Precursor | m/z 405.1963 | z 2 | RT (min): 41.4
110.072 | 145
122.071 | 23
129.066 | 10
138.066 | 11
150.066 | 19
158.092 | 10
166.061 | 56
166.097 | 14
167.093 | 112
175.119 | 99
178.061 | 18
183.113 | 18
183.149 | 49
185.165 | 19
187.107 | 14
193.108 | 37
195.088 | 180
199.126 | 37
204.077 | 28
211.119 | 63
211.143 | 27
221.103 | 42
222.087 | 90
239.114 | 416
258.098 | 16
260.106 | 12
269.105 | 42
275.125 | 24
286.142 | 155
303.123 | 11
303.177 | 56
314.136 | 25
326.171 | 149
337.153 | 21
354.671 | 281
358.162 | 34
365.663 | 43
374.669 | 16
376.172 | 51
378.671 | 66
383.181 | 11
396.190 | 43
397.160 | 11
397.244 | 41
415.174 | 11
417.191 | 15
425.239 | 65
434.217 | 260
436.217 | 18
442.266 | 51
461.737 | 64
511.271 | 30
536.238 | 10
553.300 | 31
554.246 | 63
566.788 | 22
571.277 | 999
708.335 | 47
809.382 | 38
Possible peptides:
- THHMQR (confidence 0.98)
Modifications: none | Elemental formula: C32H52N14O9S | Explained intensity: 66% | Stretches of unproven order: none
Marked peaks: 110.072 (immonium H), 158.092 (y1-17), 175.119 (y1), 211.119 (a2), 221.103 (b2-18), 239.114 (b2), 260.106 (MQ internal), 269.105 (HM internal), 275.125 (HH internal), 286.142 (y4^2), 303.177 (y2), 354.671 (y5^2), 358.162 (b3-18), 376.172 (b3), 396.190 (prec-18^2), 417.191 (y3-17), 434.217 (y3), 554.246 (y4-17), 571.277 (y4), 708.335 (y5), 809.382 (prec)

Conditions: Source species: Homo sapiens. The fragmentation method was HCD.